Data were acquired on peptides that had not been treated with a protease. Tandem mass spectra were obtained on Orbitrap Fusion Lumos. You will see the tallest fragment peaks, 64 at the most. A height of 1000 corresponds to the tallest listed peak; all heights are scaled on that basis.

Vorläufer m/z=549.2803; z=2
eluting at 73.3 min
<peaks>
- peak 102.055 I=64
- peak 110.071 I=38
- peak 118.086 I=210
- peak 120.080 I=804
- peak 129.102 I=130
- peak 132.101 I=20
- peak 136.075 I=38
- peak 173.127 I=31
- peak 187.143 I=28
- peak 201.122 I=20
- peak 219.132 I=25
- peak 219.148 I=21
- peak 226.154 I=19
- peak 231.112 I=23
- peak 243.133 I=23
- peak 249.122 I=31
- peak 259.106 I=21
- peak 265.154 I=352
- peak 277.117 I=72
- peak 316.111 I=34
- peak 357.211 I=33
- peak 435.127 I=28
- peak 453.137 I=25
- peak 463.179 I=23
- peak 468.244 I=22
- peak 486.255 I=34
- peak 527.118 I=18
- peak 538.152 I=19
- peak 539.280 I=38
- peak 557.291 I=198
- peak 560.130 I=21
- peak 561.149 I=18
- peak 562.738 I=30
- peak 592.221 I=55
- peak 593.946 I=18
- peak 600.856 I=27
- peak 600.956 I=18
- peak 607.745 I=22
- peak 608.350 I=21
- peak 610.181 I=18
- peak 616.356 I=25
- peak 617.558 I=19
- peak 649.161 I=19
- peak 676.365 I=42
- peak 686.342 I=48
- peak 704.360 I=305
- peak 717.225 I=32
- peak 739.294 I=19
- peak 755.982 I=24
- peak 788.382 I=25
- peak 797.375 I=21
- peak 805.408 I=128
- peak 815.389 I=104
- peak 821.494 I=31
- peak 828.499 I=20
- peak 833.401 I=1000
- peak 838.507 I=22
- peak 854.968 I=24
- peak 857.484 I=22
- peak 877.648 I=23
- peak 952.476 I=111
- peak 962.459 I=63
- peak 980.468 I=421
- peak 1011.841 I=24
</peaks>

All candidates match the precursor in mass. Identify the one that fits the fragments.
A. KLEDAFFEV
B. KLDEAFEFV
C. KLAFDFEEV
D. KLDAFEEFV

Answer B: KLDEAFEFV. The b and y ion matches total 5 for A, 8 for B, 2 for C and 6 for D.

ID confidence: almost certain, 99%
Peak annotations: 102.06 E immonium, 118.09 y1, 120.08 F immonium, 249.12 FE-CO internal, 259.11 FE-H2O internal, 265.15 y2, 277.12 FE internal, 316.11 DEA internal, 357.21 b3, 463.18 DEAF internal, 468.24 b4-H2O, 486.26 b4, 539.28 b5-H2O, 557.29 b5, 676.37 a6, 686.34 b6-H2O, 704.36 b6, 805.41 a7, 815.39 b7-H2O, 833.40 b7, 952.48 a8, 962.46 b8-H2O, 980.47 b8